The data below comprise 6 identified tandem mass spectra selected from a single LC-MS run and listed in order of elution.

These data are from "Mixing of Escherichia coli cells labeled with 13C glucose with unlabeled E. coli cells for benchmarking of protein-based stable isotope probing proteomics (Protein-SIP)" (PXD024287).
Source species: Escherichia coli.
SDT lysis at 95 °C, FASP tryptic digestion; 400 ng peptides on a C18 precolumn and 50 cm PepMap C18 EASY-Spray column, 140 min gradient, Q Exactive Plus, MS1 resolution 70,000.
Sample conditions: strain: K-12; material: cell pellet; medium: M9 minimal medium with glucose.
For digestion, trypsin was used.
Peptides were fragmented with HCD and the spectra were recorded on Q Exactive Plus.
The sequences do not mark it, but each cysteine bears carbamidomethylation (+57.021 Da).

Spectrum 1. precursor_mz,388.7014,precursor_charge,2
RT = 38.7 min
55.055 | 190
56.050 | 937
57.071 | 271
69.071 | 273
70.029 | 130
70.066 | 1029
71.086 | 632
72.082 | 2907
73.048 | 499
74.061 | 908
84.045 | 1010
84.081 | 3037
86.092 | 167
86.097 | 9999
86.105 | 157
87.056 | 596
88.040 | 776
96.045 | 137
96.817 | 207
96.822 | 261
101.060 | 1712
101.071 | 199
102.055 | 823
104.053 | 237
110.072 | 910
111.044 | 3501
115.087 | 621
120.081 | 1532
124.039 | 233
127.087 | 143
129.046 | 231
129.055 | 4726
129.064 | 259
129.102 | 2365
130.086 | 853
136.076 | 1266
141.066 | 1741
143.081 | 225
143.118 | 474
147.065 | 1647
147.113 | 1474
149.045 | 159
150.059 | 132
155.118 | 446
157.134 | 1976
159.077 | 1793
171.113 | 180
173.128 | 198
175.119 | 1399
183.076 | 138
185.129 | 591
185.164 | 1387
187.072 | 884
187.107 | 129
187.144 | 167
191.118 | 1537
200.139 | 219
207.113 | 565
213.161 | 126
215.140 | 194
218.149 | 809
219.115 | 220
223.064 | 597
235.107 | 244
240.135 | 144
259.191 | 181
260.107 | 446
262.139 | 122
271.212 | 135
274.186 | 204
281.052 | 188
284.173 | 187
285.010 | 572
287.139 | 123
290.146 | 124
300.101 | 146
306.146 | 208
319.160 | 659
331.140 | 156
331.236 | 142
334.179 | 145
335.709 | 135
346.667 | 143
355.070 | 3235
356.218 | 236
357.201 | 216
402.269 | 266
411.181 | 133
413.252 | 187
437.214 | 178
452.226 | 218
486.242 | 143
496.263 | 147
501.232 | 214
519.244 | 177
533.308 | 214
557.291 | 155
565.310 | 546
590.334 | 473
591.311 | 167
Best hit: GEGMAIAK, very high, 99%
Modifications: none
Chemical formula: C32H57N9O11S
Error: -2.0 ppm
Matched intensity: 34%
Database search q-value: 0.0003
Neutral mass: 775.388 Da
Fragment assignments: {"147.113": "y1+", "218.149": "y2+", "331.236": "y3+", "402.269": "y4+", "533.308": "y5+", "590.334": "y6+", "187.072": "b2+", "129.102": "y1-H2O+", "130.086": "y1-NH3+", "200.139": "y2-H2O+", "159.077": "a2+", "260.107": "int GMA", "84.045": "imm E-H2O", "84.081": "imm K-NH3", "86.097": "imm L/I", "102.055": "imm E", "104.053": "imm M"}

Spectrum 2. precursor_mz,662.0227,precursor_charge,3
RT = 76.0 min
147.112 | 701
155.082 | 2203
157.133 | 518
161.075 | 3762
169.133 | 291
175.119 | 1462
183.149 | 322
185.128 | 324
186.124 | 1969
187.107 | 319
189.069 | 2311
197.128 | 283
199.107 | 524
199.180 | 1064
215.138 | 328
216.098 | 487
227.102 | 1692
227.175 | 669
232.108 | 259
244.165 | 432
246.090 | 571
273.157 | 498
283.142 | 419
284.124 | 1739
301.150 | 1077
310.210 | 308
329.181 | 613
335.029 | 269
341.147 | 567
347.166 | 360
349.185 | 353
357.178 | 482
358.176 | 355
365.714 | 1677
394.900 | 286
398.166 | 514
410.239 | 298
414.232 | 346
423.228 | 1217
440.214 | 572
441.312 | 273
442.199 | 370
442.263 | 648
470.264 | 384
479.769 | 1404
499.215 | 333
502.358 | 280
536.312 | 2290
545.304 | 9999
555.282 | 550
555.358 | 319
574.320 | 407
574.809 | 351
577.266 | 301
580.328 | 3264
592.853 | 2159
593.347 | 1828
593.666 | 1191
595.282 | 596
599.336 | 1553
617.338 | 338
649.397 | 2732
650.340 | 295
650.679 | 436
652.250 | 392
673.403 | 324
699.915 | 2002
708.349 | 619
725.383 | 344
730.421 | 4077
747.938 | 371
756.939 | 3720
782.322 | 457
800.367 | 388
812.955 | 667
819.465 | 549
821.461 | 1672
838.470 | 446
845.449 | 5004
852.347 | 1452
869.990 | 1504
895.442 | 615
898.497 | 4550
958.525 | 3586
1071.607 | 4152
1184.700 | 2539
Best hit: GMGPENTLILIDGKPVSSR, very high, 99%
Modifications: none
Chemical formula: C85H146N24O28S
Error: +0.2 ppm
Matched intensity: 82%
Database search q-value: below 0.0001
Neutral mass: 1983.046 Da
Fragment assignments: {"175.119": "y1+", "349.185": "y3+", "545.304": "y5+", "273.157": "y5++", "673.403": "y6+", "730.421": "y7+", "365.714": "y7++", "845.449": "y8+", "423.228": "y8++", "958.525": "y9+", "479.769": "y9++", "1071.607": "y10+", "536.312": "y10++", "1184.700": "y11+", "592.853": "y11++", "649.397": "y12++", "699.915": "y13++", "756.939": "y14++", "821.461": "y15++", "869.990": "y16++", "580.328": "y16+++", "898.497": "y17++", "599.336": "y17+++", "189.069": "b2+", "246.090": "b3+", "800.367": "b8+", "747.938": "y14-H2O++", "812.955": "y15-NH3++", "895.442": "b9-H2O+", "161.075": "a2+", "155.082": "int GP", "169.133": "int PV-CO", "186.124": "int GK", "187.107": "int VS", "197.128": "int PV", "199.107": "int PE-CO", "199.180": "int LI-CO", "215.138": "int TL", "216.098": "int NT", "227.102": "int PE", "227.175": "int LI", "284.124": "int GPE", "301.150": "int DGK", "329.181": "int NTL", "341.147": "int PEN", "398.166": "int GPEN", "414.232": "int IDGK", "442.263": "int NTLI"}

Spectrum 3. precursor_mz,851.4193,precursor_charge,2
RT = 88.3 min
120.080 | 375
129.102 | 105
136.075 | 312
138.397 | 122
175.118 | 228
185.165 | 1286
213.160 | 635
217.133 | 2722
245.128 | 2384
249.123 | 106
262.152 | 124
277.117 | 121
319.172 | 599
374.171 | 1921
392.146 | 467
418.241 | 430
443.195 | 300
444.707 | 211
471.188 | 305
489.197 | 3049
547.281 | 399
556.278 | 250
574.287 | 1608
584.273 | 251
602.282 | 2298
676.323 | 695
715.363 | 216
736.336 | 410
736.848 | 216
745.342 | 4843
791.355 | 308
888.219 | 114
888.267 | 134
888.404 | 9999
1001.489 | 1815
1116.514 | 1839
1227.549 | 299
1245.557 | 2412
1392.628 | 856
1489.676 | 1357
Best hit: LVPFEDLPDEEVGSR, very high, 99%
Modifications: none
Chemical formula: C75H116N18O27
Error: -1.0 ppm
Matched intensity: 91%
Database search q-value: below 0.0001
Neutral mass: 1700.824 Da
Fragment assignments: {"175.118": "y1+", "262.152": "y2+", "319.172": "y3+", "418.241": "y4+", "547.281": "y5+", "676.323": "y6+", "791.355": "y7+", "888.404": "y8+", "444.707": "y8++", "1001.489": "y9+", "1116.514": "y10+", "1245.557": "y11+", "1392.628": "y12+", "1489.676": "y13+", "745.342": "y13++", "213.160": "b2+", "1227.549": "y11-H2O+", "736.336": "y13-H2O++", "185.165": "a2+", "217.133": "int PF-CO", "245.128": "int PF", "249.123": "int FE-CO", "277.117": "int FE", "374.171": "int PFE", "392.146": "int FED", "489.197": "int PFED", "602.282": "int PFEDL", "120.080": "imm F"}

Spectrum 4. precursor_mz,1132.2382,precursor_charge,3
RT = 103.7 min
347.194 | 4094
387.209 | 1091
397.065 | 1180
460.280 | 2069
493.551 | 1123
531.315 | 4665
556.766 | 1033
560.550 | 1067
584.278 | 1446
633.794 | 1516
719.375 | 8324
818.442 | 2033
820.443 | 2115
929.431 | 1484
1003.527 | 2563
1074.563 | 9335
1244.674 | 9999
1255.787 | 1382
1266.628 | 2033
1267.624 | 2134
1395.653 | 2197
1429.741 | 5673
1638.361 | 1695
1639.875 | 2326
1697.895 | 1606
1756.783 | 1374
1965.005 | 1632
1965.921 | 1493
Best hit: TPGHPEVGYTAGVETTTGPLGQGIANAVGMAIAEK, high, 90%
Modifications: none
Chemical formula: C147H236N40O50S
Error: +1.6 ppm
Matched intensity: 81%
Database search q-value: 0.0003
Neutral mass: 3393.693 Da
Fragment assignments: {"347.194": "y3+", "460.280": "y4+", "531.315": "y5+", "719.375": "y7+", "818.442": "y8+", "1003.527": "y10+", "1074.563": "y11+", "1244.674": "y13+", "1429.741": "y15+", "1639.875": "y17+", "820.443": "y17++", "584.278": "b12++", "1266.628": "b13+", "1395.653": "b14+", "1965.921": "b20+", "387.209": "int MAIA", "1267.624": "b13+ M+1"}

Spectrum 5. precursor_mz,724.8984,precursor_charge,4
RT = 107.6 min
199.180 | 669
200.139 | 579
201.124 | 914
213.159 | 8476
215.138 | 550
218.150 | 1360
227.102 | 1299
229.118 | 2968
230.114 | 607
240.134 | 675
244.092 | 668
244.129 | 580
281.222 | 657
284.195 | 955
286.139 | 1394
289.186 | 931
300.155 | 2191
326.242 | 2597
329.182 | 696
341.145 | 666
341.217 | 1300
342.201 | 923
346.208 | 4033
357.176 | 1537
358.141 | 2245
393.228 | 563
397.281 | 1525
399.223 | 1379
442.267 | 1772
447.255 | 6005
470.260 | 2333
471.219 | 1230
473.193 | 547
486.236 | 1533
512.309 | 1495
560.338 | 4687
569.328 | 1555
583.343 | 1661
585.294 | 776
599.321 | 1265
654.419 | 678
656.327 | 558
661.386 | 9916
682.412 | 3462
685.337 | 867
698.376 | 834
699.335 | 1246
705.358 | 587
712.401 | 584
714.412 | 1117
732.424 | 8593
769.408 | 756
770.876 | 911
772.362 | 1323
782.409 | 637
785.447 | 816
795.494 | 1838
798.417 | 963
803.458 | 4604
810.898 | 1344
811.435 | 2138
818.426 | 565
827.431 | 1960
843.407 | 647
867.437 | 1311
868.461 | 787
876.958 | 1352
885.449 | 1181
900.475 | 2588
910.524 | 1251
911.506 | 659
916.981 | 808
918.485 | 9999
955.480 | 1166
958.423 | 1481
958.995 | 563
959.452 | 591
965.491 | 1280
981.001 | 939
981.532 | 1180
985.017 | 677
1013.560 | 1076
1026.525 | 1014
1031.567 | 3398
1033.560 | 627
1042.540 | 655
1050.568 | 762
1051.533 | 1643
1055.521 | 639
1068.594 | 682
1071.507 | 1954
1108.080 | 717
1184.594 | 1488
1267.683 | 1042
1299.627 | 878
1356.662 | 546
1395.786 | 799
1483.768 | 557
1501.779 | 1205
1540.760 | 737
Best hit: LVLADGLIDASAQKPEMIIDAATLTGAAK, very high, 99%
Modifications: none
Chemical formula: C127H218N32O42S
Error: +0.6 ppm
Matched intensity: 73%
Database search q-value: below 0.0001
Neutral mass: 2895.564 Da
Fragment assignments: {"218.150": "y2+", "289.186": "y3+", "346.208": "y4+", "447.255": "y5+", "560.338": "y6+", "661.386": "y7+", "732.424": "y8+", "803.458": "y9+", "918.485": "y10+", "1031.567": "y11+", "1501.779": "y15+", "1051.533": "y21++", "1108.080": "y22++", "213.159": "b2+", "326.242": "b3+", "397.281": "b4+", "512.309": "b5+", "569.328": "b6+", "682.412": "b7+", "795.494": "b8+", "910.524": "b9+", "1068.594": "b11+", "1267.683": "b13+", "1395.786": "b14+", "811.435": "b16++", "876.958": "b17++", "200.139": "y2-H2O+", "201.124": "y2-NH3+", "329.182": "y4-NH3+", "714.412": "y8-H2O+", "785.447": "y9-H2O+", "393.228": "y9-H2O++", "900.475": "y10-H2O+", "1013.560": "y11-H2O+", "1483.768": "y15-H2O+", "985.017": "y20-H2O++", "1042.540": "y21-H2O++", "1050.568": "b11-H2O+", "981.532": "b19-NH3++", "654.419": "a7+", "215.138": "int TL", "227.102": "int PE", "229.118": "int ID", "230.114": "int ASA", "244.092": "int ADG", "244.129": "int AAT", "284.195": "int VLA", "286.139": "int DGL", "300.155": "int LAD", "342.201": "int LID", "357.176": "int LADG", "358.141": "int PEM", "399.223": "int VLAD", "486.236": "int KPEM", "699.335": "int PEMIID"}

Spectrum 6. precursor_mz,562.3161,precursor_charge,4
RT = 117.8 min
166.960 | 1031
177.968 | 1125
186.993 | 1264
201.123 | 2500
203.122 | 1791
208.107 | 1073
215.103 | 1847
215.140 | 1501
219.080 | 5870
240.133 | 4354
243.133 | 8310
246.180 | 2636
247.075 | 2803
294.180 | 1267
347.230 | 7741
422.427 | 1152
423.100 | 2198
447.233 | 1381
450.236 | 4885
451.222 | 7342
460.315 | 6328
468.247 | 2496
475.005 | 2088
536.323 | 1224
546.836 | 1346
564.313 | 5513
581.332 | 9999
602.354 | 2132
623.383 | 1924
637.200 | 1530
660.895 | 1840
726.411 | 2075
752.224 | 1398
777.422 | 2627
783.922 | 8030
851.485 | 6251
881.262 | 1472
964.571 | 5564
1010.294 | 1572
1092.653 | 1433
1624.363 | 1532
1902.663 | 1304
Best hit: QPLELVDMVEKLDLYITVK, very high, 99%
Modifications: none
Chemical formula: C103H172N22O31S
Error: +3.3 ppm
Matched intensity: 79%
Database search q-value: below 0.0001
Neutral mass: 2245.235 Da
Fragment assignments: {"246.180": "y2+", "347.230": "y3+", "460.315": "y4+", "623.383": "y5+", "851.485": "y7+", "964.571": "y8+", "1092.653": "y9+", "546.836": "y9++", "660.895": "y11++", "726.411": "y12++", "783.922": "y13++", "468.247": "b4+", "581.332": "b5+", "602.354": "y10-H2O++", "208.107": "b2-H2O+", "450.236": "b4-H2O+", "451.222": "b4-NH3+", "564.313": "b5-NH3+", "777.422": "b7-H2O+", "201.123": "int TV", "215.103": "int VD", "215.140": "int IT", "219.080": "int DM-CO", "243.133": "int LE", "247.075": "int DM"}